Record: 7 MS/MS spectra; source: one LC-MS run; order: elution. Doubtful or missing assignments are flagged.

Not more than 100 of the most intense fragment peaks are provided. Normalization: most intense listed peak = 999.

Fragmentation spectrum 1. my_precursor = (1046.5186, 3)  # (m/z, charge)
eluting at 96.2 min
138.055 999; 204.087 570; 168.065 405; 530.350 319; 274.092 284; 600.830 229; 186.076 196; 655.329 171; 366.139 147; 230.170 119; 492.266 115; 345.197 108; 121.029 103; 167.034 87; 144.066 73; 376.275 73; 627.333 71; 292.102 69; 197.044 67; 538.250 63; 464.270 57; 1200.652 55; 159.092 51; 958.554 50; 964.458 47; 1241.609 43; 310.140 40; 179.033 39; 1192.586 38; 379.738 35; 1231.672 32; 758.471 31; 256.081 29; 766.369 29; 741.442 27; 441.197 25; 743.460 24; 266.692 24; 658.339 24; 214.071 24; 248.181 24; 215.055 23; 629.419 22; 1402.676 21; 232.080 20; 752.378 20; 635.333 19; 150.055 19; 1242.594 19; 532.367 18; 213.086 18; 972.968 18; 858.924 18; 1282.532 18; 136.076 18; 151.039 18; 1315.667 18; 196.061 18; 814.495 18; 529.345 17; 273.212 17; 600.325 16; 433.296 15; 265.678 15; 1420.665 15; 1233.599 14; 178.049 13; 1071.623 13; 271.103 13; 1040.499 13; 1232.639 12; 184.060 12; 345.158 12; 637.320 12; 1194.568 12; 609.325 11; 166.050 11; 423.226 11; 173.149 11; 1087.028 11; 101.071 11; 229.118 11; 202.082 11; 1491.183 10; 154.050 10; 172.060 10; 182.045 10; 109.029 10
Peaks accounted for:
376.28	y1+ +K[+229.1629]
532.37	y2+ +R
266.69	y2++
758.47	y4+ +PE
379.74	y4++
1200.65	y8+
600.83	y8++
1315.67	y9+ +N[+0.9840]
658.34	y9++
858.92	y12++ +WQS
972.97	y14++ +VE
1087.03	y16++ +ID
1241.61	y19++ +PPD
345.20	b1+ +[+229.1629]-D
492.27	b2+ +F
655.33	b3+ +Y
752.38	b4+ +P
964.46	b6+ +PD
1192.59	b8+ +ID
1420.67	b10+ +VE
741.44	y4-NH3+
637.32	b3-H2O+
1402.68	b10-H2O+
464.27	a2+
627.33	a3+
1040.50	prec-NH3+++
310.14	internal-PPD
423.23	internal-PPDI
441.20	internal-PDID
538.25	internal-PPDID
101.07	immonium Q
136.08	immonium Y
159.09	immonium W
230.17	whole tag
Candidate peptides: {"[+229.1629]-DFYPPDIDVEWQSN[+0.9840]GQQEPERK[+229.1629] at M+1": "90%"}
Calculated monoisotopic mass: 3135.5191 Da

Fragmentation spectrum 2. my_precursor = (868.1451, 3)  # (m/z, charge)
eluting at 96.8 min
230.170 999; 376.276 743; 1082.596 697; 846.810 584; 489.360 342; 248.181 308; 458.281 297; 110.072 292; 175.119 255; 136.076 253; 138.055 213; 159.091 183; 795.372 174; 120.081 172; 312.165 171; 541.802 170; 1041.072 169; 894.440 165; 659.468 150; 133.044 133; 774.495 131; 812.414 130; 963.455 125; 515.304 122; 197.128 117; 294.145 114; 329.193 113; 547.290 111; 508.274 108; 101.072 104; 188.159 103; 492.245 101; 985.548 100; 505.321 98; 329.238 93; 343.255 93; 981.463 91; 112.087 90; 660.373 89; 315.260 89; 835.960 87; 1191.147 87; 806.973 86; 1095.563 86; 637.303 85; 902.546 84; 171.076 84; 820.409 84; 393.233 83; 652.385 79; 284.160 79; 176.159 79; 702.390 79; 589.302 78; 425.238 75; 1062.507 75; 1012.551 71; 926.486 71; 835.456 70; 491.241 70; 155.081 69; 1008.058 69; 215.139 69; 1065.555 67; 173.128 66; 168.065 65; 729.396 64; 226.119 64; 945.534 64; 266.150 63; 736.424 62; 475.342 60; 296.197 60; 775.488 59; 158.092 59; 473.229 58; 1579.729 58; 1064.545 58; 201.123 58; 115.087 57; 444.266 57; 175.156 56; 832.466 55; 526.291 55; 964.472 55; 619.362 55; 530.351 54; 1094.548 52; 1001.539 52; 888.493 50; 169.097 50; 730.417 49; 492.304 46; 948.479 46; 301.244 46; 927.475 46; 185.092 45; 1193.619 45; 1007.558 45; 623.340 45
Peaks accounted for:
175.12	y1+ +R
329.19	y3+ +PG
343.26	b1+ +[+229.1629]-I
458.28	b2+ +D
515.30	b3+ +G
806.97	b13++
1007.56	b17++
158.09	y1-NH3+
312.17	y3-NH3+
926.49	y9-CH4SO+
812.41	y15-NH3++
945.53	b7-NH3+
315.26	a1+
846.81	prec-CH4SO+++
101.07	immonium Q
112.09	immonium R-NH3
159.09	immonium W
230.17	whole tag
1008.06	b17++ isotope
Candidate peptides: {"[+229.1629]-IDGPPPRPQLQALWSGAM[+15.9949]IPGR": "70%"}

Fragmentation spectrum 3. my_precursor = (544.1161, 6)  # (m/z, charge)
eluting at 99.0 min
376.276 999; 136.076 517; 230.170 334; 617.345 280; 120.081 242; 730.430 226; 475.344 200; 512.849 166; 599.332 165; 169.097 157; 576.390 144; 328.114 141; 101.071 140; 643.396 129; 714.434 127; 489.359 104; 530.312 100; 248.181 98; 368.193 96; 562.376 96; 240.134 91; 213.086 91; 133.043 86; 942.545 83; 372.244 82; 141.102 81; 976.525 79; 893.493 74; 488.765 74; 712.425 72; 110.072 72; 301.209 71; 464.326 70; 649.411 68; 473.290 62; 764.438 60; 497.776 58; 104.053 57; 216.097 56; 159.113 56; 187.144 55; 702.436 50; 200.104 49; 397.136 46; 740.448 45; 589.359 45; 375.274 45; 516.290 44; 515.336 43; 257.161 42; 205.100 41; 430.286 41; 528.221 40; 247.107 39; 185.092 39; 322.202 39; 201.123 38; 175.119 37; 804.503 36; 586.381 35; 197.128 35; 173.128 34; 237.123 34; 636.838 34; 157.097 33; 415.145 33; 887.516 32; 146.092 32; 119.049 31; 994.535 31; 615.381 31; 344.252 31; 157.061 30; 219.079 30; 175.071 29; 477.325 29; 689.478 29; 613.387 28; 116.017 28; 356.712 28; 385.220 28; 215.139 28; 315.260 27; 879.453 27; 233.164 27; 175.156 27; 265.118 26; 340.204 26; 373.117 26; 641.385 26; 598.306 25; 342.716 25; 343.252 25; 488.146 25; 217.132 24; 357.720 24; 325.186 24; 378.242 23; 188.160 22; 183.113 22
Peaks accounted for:
376.28	y1+ +K[+229.1629]
475.34	y2+ +V
562.38	y3+ +S
649.41	y4+ +S
764.44	y5+ +D
879.45	y6+ +D
976.53	y7+ +P
488.77	y7++
301.21	b1+ +[+229.1629]-A
372.24	b2+ +A
473.29	b3+ +T
530.31	b4+ +G
617.35	b5+ +S
730.43	b6+ +L
893.49	b7+ +Y
994.54	b8+ +T
599.33	b5-H2O+
712.43	b6-H2O+
344.25	a2+
702.44	a6+
141.10	internal-PA-CO
157.06	internal-SS-H2O
169.10	internal-PA
173.13	internal-SL-CO
175.07	internal-SS
183.11	internal-SL-H2O
185.09	internal-PD-CO
187.14	internal-LT-CO
197.13	internal-LT-H2O
200.10	internal-AQ
201.12	internal-SL
213.09	internal-PD
215.14	internal-LT
216.10	internal-SQ
219.08	internal-MS
237.12	internal-YT-CO
240.13	internal-PAA
247.11	internal-YT-H2O
265.12	internal-YT
328.11	internal-PDD
368.19	internal-PAAQ
373.12	internal-C[+57.0215]PD
415.15	internal-PDDS
488.15	internal-C[+57.0215]PDD
528.22	internal-PAAQC[+57.0215]
101.07	immonium Q
104.05	immonium M
133.04	immonium C(cam)
136.08	immonium Y
230.17	whole tag
Candidate peptides: {"[+229.1629]-AATGSLYTMSSQLTLPAAQC[+57.0215]PDDSSVK[+229.1629] at M+2": "98%"}
Calculated monoisotopic mass: 3256.6361 Da

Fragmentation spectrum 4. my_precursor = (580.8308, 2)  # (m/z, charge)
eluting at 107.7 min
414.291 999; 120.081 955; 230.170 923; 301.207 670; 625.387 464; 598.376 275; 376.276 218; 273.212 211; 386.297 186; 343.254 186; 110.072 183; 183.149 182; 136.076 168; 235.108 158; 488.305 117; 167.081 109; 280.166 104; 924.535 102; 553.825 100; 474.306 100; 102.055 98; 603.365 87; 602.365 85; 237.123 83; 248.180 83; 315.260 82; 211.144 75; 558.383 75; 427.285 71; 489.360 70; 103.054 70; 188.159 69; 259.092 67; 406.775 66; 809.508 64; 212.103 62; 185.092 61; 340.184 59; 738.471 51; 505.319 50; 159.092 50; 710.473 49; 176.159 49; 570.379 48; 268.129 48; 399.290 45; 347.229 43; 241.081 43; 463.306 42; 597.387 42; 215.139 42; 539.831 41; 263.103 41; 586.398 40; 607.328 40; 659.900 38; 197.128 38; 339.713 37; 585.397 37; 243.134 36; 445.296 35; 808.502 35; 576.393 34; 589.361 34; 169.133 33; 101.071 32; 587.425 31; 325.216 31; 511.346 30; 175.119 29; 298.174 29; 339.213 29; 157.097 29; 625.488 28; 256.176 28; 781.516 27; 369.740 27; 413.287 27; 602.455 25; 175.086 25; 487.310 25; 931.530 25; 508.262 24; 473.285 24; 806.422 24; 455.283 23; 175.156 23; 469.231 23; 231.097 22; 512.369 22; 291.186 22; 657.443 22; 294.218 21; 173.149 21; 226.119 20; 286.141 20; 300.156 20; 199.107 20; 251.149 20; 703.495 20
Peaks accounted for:
237.12	y2+ +FA
343.25	b1+ +[+229.1629]-I
414.29	b2+ +A
511.35	b3+ +P
625.39	b4+ +N
738.47	b5+ +L
809.51	b6+ +A
924.54	b7+ +D
315.26	a1+
386.30	a2+
710.47	a5+
781.52	a6+
300.16	internal-LAD
120.08	immonium F
230.17	whole tag
Candidate peptides: {"[+229.1629]-IAPNLADFA": "99%"}
Calculated monoisotopic mass: 1159.6440 Da

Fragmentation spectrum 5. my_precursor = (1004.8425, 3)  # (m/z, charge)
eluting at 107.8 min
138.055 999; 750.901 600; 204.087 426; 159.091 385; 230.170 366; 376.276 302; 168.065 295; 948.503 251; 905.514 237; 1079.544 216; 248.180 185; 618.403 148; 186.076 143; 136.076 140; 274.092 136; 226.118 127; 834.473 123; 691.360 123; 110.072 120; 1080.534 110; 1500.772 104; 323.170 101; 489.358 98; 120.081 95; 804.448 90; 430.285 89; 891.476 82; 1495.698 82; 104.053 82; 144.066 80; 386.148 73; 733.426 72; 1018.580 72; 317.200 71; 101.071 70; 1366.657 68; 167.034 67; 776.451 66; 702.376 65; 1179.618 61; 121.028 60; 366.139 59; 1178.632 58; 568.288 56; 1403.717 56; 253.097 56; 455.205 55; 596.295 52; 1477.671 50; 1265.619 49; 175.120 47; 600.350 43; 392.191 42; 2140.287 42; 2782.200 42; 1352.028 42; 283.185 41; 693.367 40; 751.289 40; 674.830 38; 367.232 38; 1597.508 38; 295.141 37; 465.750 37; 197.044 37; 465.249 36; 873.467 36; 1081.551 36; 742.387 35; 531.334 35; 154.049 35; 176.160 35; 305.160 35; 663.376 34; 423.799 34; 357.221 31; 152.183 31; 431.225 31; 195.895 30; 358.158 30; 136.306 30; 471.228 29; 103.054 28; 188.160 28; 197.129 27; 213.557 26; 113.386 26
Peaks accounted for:
376.28	y1+ +K[+229.1629]
489.36	y2+ +L
618.40	y3+ +E
733.43	y4+ +D
834.47	y5+ +T
905.51	y6+ +A
1018.58	y7+ +I
1178.63	y8+ +C[+57.0215]
1403.72	y10+ +PQ
702.38	y10++
317.20	b1+ +[+229.1629]-S
430.29	b2+ +I
531.33	b3+ +T
691.36	b4+ +C[+57.0215]
804.45	b5+ +I
891.48	b6+ +S
948.50	b7+ +G
1079.54	b8+ +M
1265.62	b9+ +W
1366.66	b10+ +T
1495.70	b11+ +E
693.37	y10-H2O++
873.47	b6-H2O+
776.45	a5+
358.16	internal-DEL
386.15	internal-PQC[+57.0215]
101.07	immonium Q
104.05	immonium M
159.09	immonium W
230.17	whole tag
Candidate peptides: {"[+229.1629]-SITC[+57.0215]ISGMWTEP[+15.9949]PQC[+57.0215]IATDELK[+229.1629] at M+1": "85%", "[+229.1629]-SITC[+57.0215]ISGMW[+15.9949]TEPPQC[+57.0215]IATDELK[+229.1629] at M+1": "10%"}
The peaks do not settle the modification site.
Calculated monoisotopic mass: 3010.4856 Da
Protein match: Complement factor H (CFH, A0A8C0S2A6)

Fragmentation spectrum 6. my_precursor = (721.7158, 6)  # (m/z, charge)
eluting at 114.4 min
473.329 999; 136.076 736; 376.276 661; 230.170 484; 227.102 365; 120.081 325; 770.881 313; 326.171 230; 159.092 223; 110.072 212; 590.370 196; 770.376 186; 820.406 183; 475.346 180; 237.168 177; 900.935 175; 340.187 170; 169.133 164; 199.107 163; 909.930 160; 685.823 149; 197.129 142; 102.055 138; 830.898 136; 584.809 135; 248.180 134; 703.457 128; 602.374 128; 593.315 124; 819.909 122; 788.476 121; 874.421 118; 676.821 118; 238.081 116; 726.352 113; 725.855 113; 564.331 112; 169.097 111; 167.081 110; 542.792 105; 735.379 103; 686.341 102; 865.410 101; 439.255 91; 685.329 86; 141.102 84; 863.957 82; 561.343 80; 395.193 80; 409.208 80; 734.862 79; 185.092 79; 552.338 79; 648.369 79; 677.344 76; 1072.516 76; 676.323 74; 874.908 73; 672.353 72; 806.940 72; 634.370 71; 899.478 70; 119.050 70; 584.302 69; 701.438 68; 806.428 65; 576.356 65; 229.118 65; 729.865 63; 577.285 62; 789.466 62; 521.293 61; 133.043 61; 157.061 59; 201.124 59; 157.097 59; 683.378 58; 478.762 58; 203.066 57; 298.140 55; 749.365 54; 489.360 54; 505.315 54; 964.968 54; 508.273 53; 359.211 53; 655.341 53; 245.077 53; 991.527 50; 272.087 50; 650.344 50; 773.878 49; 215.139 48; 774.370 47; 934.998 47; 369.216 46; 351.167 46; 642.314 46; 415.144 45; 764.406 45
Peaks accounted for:
376.28	y1+ +K[+229.1629]
473.33	y2+ +P
237.17	y2++
602.37	y3+ +E
701.44	y4+ +V
788.48	y5+ +S
564.33	y8++ +PEL
648.37	y10++ +PA
521.29	b2+ +[+229.1629]-YQ
634.37	b3+ +L
478.76	b6++ +HGQ
542.79	b7++ +Q
593.32	b8++ +T
729.87	b10++ +WS
830.90	b12++ +SD
874.42	b13++ +S
909.93	b14++ +A
1072.52	b17++ +PVE
584.30	b8-H2O++
584.81	b8-NH3++
677.34	b9-H2O++
865.41	b13-H2O++
900.94	b14-H2O++
141.10	internal-AP-CO
169.10	internal-AP
169.13	internal-PV-CO
197.13	internal-PV
199.11	internal-PE-CO
201.12	internal-LS
203.07	internal-SD
215.14	internal-TL
227.10	internal-PE
229.12	internal-VE
245.08	internal-DE
298.14	internal-APE
326.17	internal-PVE
340.19	internal-PEL
395.19	internal-PAPE
439.26	internal-PVEL
508.27	internal-PAPEL
552.34	internal-PVELL
102.06	immonium E
110.07	immonium H
136.08	immonium Y
159.09	immonium W
230.17	whole tag
Candidate peptides: {"[+229.1629]-YQLHGQQTWSSDSAPVELLLSDETLPAPELSVEPK[+229.1629] at M+2": "99%"}
Calculated monoisotopic mass: 4322.2364 Da
Protein match: Alpha-1-B glycoprotein (A1BG, A0A8I3MIF9)

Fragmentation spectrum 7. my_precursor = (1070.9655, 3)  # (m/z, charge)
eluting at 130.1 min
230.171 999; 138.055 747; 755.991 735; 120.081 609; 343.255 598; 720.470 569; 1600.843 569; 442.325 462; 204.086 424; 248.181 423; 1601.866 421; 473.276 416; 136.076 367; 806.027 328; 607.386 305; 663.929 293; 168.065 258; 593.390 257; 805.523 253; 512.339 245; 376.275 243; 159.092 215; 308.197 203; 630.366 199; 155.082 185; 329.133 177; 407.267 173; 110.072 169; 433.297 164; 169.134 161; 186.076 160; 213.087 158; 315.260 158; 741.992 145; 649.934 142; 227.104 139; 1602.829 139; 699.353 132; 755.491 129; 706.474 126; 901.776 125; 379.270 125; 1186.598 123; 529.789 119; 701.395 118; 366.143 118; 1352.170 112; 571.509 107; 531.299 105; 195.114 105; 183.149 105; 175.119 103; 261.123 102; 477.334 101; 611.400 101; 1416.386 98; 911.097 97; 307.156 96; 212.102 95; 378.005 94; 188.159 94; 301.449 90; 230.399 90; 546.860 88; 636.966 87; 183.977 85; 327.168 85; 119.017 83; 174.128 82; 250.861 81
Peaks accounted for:
175.12	y1+ +R
473.28	y4+ +VQA
701.40	y6+ +LD
1186.60	y10+
1600.84	y14+
343.26	b1+ +[+229.1629]-I
442.33	b2+ +V
477.33	b5++ +PGK[+229.1629]
607.39	b7++ +PY
663.93	b8++ +I
720.47	b9++ +L
755.99	b10++ +A
805.52	b11++ +V
315.26	a1+
512.34	internal-PGK[+229.1629]
120.08	immonium F
136.08	immonium Y
230.17	whole tag
806.03	b11++ isotope
Candidate peptides: {"[+229.1629]-IVPGK[+229.1629]PYILAVPGFLDEIQLDVQAR at M+1": "99%"}
Calculated monoisotopic mass: 3208.8630 Da

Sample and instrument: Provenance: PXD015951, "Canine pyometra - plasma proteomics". Biological source: Canis lupus familiaris. The sample: material: blood plasma. Cleavage enzyme: trypsin. Instrument used: Q Exactive Plus.